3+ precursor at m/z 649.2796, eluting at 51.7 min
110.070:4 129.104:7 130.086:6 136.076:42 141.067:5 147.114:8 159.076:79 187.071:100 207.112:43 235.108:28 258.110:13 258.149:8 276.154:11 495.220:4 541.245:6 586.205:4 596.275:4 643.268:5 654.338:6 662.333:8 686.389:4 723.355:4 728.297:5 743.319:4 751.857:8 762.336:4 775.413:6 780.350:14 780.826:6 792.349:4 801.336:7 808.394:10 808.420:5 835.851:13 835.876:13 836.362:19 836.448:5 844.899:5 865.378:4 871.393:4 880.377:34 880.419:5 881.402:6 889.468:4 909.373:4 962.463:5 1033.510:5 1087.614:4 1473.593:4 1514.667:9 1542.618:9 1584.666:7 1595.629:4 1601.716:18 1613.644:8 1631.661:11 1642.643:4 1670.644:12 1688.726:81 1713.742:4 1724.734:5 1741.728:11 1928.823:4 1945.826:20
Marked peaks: 129.104: y(1)-H2O, 130.086: y(1)-NH3, 147.114: y(1), 159.076: a(2), 187.071: b(2), 258.110: b(3), 258.149: y(2)-H2O, 276.154: y(2), 643.268: precursor-H2O^3+, 662.333: y(6), 775.413: y(7), 792.349: y(15)-H2O^2+, 801.336: y(15)^2+, 835.851: y(16)-H2O^2+, 836.362: y(16)-NH3^2+, 871.393: y(17)-H2O^2+, 880.377: y(17)^2+, 889.468: y(8), 1514.667: y(14), 1584.666: y(15)-NH3, 1601.716: y(15), 1688.726: y(16), 1741.728: y(17)-H2O, 1945.826: precursor
Leading candidate: DAASSSSEGNLNLGSLEEK, carrying a calcium ion in place of two protons (+37.947 Da) at an undetermined site, probable, 90%

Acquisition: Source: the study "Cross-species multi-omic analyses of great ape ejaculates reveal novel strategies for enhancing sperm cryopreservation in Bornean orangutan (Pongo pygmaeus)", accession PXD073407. Species listed for the study: Pan troglodytes and Pongo pygmaeus. Enzyme: trypsin. Acquisition was done on Orbitrap Fusion.